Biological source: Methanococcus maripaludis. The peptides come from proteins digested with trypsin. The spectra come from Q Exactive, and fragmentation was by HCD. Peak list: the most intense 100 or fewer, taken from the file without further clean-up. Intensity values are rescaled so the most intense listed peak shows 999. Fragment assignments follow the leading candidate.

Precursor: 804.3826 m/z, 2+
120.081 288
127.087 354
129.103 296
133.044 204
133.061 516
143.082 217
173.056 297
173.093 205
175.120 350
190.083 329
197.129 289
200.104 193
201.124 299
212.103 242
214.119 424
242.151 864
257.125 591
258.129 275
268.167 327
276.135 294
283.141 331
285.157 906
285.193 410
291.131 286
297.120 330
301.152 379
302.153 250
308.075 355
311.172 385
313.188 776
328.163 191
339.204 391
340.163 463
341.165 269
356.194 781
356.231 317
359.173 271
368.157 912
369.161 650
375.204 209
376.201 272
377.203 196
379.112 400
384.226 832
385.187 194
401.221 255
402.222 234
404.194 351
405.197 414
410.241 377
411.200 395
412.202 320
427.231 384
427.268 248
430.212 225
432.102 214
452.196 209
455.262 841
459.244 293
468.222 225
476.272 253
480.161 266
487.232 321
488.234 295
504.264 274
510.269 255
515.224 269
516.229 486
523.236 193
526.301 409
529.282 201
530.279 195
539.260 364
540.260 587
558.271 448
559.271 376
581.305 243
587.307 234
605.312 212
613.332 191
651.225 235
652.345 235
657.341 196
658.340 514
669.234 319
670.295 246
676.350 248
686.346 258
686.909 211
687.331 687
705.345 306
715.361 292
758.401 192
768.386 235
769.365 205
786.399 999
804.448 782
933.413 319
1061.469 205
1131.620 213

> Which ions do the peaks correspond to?
133.061 y1
190.083 y2
291.131 y3
669.234 y6
143.082 b2
242.151 b3
313.188 b4
384.226 b5
455.262 b6
526.301 b7
613.332 b8
173.056 y2-NH3
651.225 y6-H2O
652.345 b9-H2O
285.193 a4
356.231 a5
427.268 a6
133.044 Imm-C(cam)

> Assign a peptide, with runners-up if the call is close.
{"AAVAAAASGIGVC(+57.02)M(+15.99)ATGN": "99%"}

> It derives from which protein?
Methyl-coenzyme M reductase subunit alpha (HNP86_000167, A0A7J9NQV7), residues 405 to 422; number of other genes with the same peptide: 4.

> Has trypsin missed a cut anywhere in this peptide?
The peptide contains none.